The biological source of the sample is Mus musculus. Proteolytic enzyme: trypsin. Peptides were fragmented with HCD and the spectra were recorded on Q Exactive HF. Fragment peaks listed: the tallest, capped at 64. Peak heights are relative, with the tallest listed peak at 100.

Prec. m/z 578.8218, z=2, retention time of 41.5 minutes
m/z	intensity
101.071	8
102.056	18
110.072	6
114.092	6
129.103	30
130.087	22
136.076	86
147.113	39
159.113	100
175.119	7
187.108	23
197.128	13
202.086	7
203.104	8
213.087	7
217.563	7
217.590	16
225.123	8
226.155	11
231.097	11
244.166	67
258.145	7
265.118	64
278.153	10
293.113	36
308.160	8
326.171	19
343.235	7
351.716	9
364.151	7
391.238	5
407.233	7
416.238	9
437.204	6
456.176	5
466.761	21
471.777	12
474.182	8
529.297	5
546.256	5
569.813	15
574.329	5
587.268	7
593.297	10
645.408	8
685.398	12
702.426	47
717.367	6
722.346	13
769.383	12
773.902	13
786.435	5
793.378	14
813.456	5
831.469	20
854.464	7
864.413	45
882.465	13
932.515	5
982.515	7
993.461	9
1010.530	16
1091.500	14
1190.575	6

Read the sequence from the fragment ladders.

Precursor record: m/z 578.8218 | charge 2+ | neutral mass 1155.629 Da.

The y series goes from the C-terminus, and its starting value is water plus a proton (19.018):
y1 147.113: +128.095 = K
y 645.408: +498.295 = a gap of unknown composition
y 702.426: +57.018 = G
y 831.469: +129.043 = E
y 932.515: +101.046 = T
Spacing between the final y ion and MH+: 224.12 = a gap of unknown composition

b series, N-terminal residue first, counted from a proton (1.007):
b 225.123: +224.116 = a gap of unknown composition
b 326.171: +101.048 = T
b 769.383: +443.212 = a gap of unknown composition
b 882.465: +113.082 = L/I
b 1010.530: +128.065 = Q
Remainder from the last b ion to MH+ minus water: 128.10 = K

b 769.383 plus y 645.408 differs from the neutral mass plus two protons by 257.15 = possibly E + K, or R + T

Result: [gap 224.116]TEG[gap 257.15]LQK, incomplete where a mass is shown. Each L may be isoleucine.

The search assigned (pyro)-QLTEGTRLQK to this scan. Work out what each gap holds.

224.116: (pyro)-QL, 224.116 by calculation
257.15: TR, 257.149 by calculation
The whole peptide comes to 1155.625 Da, against 1155.629 measured.

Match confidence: 99%
Peak labels: 702.43: y6; 147.11: y1; 129.10: y1-H2O; 130.09: y1-NH3; 466.76: y8 2+; 831.47: y7; 326.17: b3; 102.06: imm(E); 1010.53: b9; 569.81: p-H2O 2+; 197.13: a2; 882.47: b8; 685.40: y6-NH3; 769.38: b7; 351.72: y6 2+; 416.24: y7 2+; 225.12: b2; 308.16: b3-H2O; 101.07: imm(Q); 645.41: y5; 258.15: y2-NH3; 407.23: y7-H2O 2+; 437.20: b4-H2O; 932.52: y8; 813.46: y7-H2O